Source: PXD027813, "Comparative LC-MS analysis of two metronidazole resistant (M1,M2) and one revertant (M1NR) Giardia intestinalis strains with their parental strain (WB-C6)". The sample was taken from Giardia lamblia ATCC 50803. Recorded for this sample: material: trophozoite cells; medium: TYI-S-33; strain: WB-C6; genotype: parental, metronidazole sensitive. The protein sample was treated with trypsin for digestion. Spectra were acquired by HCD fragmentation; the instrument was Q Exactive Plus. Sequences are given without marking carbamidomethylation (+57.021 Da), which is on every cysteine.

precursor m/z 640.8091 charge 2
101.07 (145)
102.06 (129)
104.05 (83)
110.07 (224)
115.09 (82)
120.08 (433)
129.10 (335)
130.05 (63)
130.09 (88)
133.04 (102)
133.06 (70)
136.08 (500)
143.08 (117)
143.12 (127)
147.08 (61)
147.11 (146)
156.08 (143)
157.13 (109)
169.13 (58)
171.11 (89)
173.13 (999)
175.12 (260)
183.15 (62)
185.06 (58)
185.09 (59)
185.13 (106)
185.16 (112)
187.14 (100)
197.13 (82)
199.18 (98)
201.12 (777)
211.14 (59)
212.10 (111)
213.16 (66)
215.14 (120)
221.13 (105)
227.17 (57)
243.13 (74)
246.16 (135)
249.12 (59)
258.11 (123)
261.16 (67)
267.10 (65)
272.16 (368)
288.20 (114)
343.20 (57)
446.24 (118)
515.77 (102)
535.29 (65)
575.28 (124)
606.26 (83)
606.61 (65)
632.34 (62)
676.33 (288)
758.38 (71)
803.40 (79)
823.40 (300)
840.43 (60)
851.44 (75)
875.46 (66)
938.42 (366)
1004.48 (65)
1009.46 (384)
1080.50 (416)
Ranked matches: {"SLAADFTEAEAR": "secure, 99%"}
Modified residues: none
Molecular formula: C54H85N15O21
Precursor error: -0.6 ppm
Cleavages seen: 9 of 11
Organism: Giardia intestinalis
Ion assignments:
175.12,y1
246.16,y2
446.24,y4
575.28,y5
676.33,y6
823.40,y7
938.42,y8
1009.46,y9
1080.50,y10
201.12,b2
272.16,b3
343.20,b4
173.13,a2
115.09,internal AA-CO
143.08,internal AA
157.13,internal LA-CO
185.13,internal LA
221.13,internal FT-CO
249.12,internal FT
258.11,internal AAD
102.06,imm E
120.08,imm F